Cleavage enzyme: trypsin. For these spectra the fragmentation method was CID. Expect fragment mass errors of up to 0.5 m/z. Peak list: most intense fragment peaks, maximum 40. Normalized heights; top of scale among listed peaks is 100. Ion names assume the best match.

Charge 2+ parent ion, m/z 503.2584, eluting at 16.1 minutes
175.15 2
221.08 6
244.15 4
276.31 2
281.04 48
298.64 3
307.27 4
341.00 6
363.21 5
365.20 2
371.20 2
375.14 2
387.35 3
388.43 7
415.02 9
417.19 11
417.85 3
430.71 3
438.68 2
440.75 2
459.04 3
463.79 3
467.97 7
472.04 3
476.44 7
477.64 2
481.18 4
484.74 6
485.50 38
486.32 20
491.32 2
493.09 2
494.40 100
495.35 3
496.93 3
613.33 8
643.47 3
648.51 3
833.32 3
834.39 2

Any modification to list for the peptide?
The answer is no.

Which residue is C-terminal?
Arginine, symbol R.

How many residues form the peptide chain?
Length: 9 residues.

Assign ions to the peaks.
y1 175.15 | y2 276.31 | y5^2 307.27 | y3 363.21 | a4 365.20 | b4-H2O 375.14 | y7^2 417.19 | p-H2O^2 494.40 | y5 613.33 | b6 643.47 | y7 833.32 | y7 isotope 834.39

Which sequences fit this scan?
ATGYHLSTR
ID confidence: 0.99

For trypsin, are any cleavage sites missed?
Missed cleavages: none.

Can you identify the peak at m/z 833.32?
You are looking at y7 at m/z 833.32, which corresponds to the last 7 residues (GYHLSTR), charge 1+.

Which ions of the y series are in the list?
y1, y2, y3, y5 and y7.